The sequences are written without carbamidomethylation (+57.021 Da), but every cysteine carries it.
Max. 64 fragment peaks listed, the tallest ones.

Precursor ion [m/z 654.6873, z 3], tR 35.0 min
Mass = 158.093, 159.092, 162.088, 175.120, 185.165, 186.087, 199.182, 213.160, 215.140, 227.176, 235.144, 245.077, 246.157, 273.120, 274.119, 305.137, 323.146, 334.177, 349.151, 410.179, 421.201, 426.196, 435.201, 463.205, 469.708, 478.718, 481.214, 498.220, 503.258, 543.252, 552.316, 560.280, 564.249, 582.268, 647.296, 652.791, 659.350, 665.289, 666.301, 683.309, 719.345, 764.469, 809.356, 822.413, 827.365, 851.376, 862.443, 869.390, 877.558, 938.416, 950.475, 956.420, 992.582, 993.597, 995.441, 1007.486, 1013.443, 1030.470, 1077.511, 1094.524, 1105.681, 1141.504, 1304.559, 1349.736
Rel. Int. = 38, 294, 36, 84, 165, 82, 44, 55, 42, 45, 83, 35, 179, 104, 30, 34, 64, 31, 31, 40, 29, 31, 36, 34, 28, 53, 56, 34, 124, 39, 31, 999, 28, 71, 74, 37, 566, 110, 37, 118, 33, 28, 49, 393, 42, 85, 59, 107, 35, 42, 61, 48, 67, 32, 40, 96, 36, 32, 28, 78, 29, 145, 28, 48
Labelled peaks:
185.165	a2
213.160	b2
552.316	y4
764.469	y6
877.558	y7
992.582	y8
1349.736	y11
Likeliest peptide: VLEDGVDEIDLVINYKK (prob. 0.90)
Modifications: none; Elemental formula: C88H144N20O30; Monoisotopic mass: 1961.0357 Da; Error: +2.2 ppm; Bonds covered: 6 of 16; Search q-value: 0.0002; Neutral mass: 1961.040 Da
Likely interfering peptide: NAHSATTWSGQYVGGAEAR [z=3] - y1 175.120, b2 186.087, y2 246.157, b3 323.146, b4 410.179, b5 481.214, y5 503.258, y6 560.280, b6 582.268, y7 659.350, b7 683.309, y8 822.413, b8 869.390, y9 950.475, b9 956.420, b10 1013.443, y11 1094.524, b11 1141.504

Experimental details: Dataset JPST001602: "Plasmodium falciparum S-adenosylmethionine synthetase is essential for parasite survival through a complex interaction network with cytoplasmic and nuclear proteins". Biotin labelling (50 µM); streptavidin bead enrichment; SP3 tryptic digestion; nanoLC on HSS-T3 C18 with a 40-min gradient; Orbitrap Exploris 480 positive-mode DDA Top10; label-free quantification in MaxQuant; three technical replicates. Conditions of this sample: organism: Plasmodium falciparum; strain: NF54; extract: streptavidin pull-down of biotinylated proteins; method: nanoLC-MS/MS Orbitrap Exploris 480 DDA positive mode. Proteins were subjected to digestion with trypsin. Fragmentation by HCD.